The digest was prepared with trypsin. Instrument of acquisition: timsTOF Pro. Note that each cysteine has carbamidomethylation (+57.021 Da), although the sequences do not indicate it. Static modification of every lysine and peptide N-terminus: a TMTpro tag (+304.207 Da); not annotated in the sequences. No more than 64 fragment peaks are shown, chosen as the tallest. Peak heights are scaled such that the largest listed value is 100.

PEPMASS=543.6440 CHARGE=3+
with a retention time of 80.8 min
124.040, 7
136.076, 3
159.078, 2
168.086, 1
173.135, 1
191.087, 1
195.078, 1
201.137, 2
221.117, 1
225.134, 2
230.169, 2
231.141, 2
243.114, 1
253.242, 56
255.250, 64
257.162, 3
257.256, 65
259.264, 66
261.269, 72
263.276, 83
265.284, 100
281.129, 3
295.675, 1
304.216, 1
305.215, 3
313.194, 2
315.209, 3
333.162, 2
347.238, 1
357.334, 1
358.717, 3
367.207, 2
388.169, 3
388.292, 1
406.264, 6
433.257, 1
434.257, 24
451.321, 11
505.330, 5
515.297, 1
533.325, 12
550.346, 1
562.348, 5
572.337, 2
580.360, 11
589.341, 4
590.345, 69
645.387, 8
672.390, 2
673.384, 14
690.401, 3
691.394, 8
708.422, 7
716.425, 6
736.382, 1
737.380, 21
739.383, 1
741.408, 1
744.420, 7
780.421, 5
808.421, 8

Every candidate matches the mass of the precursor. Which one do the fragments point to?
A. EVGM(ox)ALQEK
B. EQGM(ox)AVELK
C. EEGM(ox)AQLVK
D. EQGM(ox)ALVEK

A, peptide EVGM(ox)ALQEK. Number of matched b and y ions: 8 for A, 2 for B, 2 for C and 3 for D.

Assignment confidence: 99%
Peak assignments: 451.321 -> y1, 580.360 -> y2, 708.422 -> y3, 434.257 -> b1, 533.325 -> b2, 590.345 -> b3, 737.380 -> b4, 808.421 -> b5, 690.401 -> y3-H2O, 691.394 -> y3-NH3, 589.341 -> y8-H2O++, 572.337 -> b3-H2O, 673.384 -> b4-CH4SO, 744.420 -> b5-CH4SO, 406.264 -> a1, 505.330 -> a2, 562.348 -> a3, 780.421 -> a5, 305.215 -> tag ion